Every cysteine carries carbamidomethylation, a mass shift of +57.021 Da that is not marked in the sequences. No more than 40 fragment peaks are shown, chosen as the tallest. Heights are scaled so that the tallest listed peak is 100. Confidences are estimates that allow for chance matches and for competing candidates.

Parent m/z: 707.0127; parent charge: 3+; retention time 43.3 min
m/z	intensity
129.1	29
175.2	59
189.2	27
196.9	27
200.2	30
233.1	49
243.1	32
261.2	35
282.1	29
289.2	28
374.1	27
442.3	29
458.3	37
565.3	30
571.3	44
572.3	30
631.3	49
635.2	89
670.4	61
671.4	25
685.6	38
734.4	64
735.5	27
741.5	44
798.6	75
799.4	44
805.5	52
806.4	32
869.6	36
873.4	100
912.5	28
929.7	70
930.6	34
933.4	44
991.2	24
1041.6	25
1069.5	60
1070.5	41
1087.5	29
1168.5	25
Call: TSTGFHPSGGASVQAVEIM[Oxidation]AR (secure)
Modified residues: oxidation on M19
Chemical formula: C89H143N27O31S
Monoisotopic mass: 2118.0164 Da
Cleavages seen: 8 of 20
Taxon: Mycolicibacterium smegmatis
Residues whose order the peaks leave open: T1-S2, T3-H6, P7-S12, E17-A20
Fragment ions:
175.2  y1
635.2  y5
734.4  y6
805.5  y7
933.4  y8
189.2  b2
631.3  b6
1087.5  b12
1168.5  b13-H2O
798.6  b17-H2O^2+
735.5  y6 iso1
806.4  y7 iso1

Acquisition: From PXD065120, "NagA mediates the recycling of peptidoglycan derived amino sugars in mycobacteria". Sample: Mycolicibacterium smegmatis. Conditions of this sample: material: whole cells; medium: Middlebrook 7H9; time: mid-exponential phase (OD600 0.8); genotype: nagA deletion mutant. Proteolytic enzyme: trypsin. Note that the instrument was Orbitrap Fusion. Fragments were measured at unit resolution, so match them within 0.5 m/z.